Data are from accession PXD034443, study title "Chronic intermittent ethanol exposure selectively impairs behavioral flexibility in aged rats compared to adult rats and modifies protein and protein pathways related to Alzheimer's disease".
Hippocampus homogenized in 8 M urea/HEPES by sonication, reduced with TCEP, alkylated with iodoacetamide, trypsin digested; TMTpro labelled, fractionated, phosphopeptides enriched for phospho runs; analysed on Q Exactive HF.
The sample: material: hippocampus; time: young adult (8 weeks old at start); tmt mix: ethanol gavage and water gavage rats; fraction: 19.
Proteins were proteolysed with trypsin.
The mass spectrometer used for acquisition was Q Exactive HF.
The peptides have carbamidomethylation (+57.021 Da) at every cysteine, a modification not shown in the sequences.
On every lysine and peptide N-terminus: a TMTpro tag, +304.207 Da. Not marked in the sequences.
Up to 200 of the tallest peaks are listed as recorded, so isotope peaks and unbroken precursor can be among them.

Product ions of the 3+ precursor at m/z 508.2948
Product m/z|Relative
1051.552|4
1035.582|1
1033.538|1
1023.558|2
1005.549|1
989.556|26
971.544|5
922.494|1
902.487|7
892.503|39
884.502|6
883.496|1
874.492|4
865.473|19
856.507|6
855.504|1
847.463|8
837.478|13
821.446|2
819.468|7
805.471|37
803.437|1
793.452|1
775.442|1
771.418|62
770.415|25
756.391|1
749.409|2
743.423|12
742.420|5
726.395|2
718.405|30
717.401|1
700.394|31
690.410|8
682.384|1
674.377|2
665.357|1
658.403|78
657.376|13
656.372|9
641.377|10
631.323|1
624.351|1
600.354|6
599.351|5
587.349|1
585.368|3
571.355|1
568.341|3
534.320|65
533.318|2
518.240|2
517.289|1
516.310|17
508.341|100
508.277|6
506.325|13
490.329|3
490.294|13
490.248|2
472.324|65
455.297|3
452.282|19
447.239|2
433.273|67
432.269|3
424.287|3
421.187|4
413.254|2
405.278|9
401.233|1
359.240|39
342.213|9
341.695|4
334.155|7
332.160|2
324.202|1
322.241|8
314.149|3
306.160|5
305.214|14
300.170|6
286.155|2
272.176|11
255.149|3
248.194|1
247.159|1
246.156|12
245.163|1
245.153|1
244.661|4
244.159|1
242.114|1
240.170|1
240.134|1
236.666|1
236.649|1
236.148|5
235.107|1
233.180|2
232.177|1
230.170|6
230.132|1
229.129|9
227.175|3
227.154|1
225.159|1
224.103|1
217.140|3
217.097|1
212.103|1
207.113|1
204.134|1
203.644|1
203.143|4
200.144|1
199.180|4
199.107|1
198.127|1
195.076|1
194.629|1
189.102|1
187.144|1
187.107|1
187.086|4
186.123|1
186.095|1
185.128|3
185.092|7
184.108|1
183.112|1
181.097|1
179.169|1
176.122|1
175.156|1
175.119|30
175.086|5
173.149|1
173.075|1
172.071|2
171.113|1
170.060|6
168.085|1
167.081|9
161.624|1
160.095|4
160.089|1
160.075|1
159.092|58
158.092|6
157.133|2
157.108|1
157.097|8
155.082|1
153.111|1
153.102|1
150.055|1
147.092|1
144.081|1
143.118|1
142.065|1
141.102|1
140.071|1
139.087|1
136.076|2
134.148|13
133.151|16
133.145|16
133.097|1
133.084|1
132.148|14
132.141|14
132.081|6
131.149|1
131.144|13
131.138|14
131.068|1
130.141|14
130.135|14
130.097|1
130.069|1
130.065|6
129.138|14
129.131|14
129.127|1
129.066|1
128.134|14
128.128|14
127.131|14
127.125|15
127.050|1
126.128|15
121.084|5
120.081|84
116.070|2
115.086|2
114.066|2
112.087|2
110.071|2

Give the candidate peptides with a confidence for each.
QTPSFWILAR, probability 99%

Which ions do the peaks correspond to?
112.087 -> imm. R-NH3 | 120.081 -> imm. F | 121.084 -> imm. F isotope | 126.128 -> reporter | 127.125 -> reporter | 127.131 -> reporter | 128.128 -> reporter | 128.134 -> reporter | 129.127 -> reporter | 129.131 -> reporter | 129.138 -> reporter | 130.135 -> reporter | 130.141 -> reporter | 131.138 -> reporter | 131.144 -> reporter | 131.149 -> reporter | 132.141 -> reporter | 132.148 -> reporter | 133.145 -> reporter | 133.151 -> reporter | 134.148 -> reporter | 157.097 -> internal PS-CO | 157.108 -> y(1)-H2O | 157.133 -> internal LA-CO | 158.092 -> y(1)-NH3 | 159.092 -> imm. W | 160.095 -> imm. W isotope | 167.081 -> internal PS-H2O | 168.085 -> internal PS-H2O isotope | 171.113 -> internal TP-CO | 175.119 -> y(1) | 176.122 -> y(1) isotope | 181.097 -> internal TP-H2O | 185.092 -> internal PS | 185.128 -> internal LA | 186.095 -> internal PS isotope | 199.107 -> internal TP | 199.180 -> internal IL-CO | 207.113 -> internal SF-CO | 217.097 -> internal SF-H2O | 227.175 -> internal IL | 229.129 -> y(2)-NH3 | 230.132 -> y(2)-NH3 isotope | 235.107 -> internal SF | 236.666 -> y(4) 2+ | 246.156 -> y(2) | 247.159 -> y(2) isotope | 272.176 -> internal WI-CO | 300.170 -> internal WI | 305.214 -> tag ion | 306.160 -> internal FW-CO | 314.149 -> internal PSF-H2O | 332.160 -> internal PSF | 334.155 -> internal FW | 342.213 -> y(3)-NH3 | 359.240 -> y(3) | 405.278 -> a(1) | 413.254 -> internal WIL | 421.187 -> internal SFW | 433.273 -> b(1) | 447.239 -> internal FWI | 455.297 -> y(4)-NH3 | 472.324 -> y(4) | 506.325 -> a(2) | 516.310 -> b(2)-H2O | 517.289 -> b(2)-NH3 | 518.240 -> internal PSFW | 534.320 -> b(2) | 631.323 -> internal PSFWI | 641.377 -> y(5)-NH3 | 658.403 -> y(5) | 690.410 -> a(4) | 700.394 -> b(4)-H2O | 718.405 -> b(4) | 805.471 -> y(6) | 837.478 -> a(5) | 847.463 -> b(5)-H2O | 865.473 -> b(5) | 874.492 -> y(7)-H2O | 892.503 -> y(7) | 971.544 -> y(8)-H2O | 989.556 -> y(8) | 1023.558 -> a(6) | 1033.538 -> b(6)-H2O | 1051.552 -> b(6)